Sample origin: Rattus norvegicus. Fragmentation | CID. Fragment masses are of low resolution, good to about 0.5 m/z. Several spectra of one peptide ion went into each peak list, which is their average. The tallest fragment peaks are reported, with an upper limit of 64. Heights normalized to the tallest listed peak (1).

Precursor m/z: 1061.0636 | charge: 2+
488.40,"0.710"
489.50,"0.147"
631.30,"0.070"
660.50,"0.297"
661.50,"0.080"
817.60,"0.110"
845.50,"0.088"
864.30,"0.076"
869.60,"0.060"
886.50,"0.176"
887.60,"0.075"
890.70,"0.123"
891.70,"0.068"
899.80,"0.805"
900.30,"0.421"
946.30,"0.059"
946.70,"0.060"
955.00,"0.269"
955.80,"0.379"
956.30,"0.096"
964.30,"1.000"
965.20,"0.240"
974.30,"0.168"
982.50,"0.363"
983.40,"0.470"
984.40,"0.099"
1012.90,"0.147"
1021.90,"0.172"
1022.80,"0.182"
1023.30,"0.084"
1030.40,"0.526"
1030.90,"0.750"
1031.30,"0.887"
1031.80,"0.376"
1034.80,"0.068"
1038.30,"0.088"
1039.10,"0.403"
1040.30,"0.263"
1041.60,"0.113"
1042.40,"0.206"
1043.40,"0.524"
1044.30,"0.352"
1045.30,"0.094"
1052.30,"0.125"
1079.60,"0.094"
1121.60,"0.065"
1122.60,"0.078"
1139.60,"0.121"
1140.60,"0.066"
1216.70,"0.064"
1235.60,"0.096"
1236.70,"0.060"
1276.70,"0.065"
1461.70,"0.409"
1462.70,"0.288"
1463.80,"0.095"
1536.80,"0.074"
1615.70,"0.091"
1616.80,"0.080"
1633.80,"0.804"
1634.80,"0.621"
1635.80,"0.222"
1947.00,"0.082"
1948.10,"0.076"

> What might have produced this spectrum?
PPEAHVTLHPRPEGDVTLR
Confidence: 99%
Alternative assignments: none

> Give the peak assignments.
488.40 -> y4+, 660.50 -> y6+, 886.50 -> y8+, 1042.40 -> y9+, 1139.60 -> y10+, 1276.70 -> y11+, 864.30 -> y15++, 899.80 -> y16++, 964.30 -> y17++, 1012.90 -> y18++, 631.30 -> b6+, 845.50 -> b8+, 982.50 -> b9+, 1079.60 -> b10+, 1235.60 -> b11+, 1461.70 -> b13+, 1633.80 -> b15+, 1947.00 -> b18+, 974.30 -> b18++, 869.60 -> y8-NH3+, 1121.60 -> y10-H2O+, 1122.60 -> y10-NH3+, 890.70 -> y16-H2O++, 955.00 -> y17-H2O++, 1615.70 -> b15-H2O+, 817.60 -> b15++ or a8+, 1052.30 -> parent-H2O++, 489.50 -> y4+ M+1, 661.50 -> y6+ M+1, 887.60 -> y8+ M+1, 1140.60 -> y10+ M+1, 1236.70 -> b11+ M+1, 1462.70 -> b13+ M+1, 1634.80 -> b15+ M+1, 1948.10 -> b18+ M+1

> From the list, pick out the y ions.
y4, y6, y8, y9, y10, y11, y15, y16, y17 and y18.

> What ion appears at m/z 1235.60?
For m/z 1235.60, the assignment is b11+: the first 11 residues (PPEAHVTLHPR), charge 1+.

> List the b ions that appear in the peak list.
b6, b8, b9, b10, b11, b13, b15 and b18.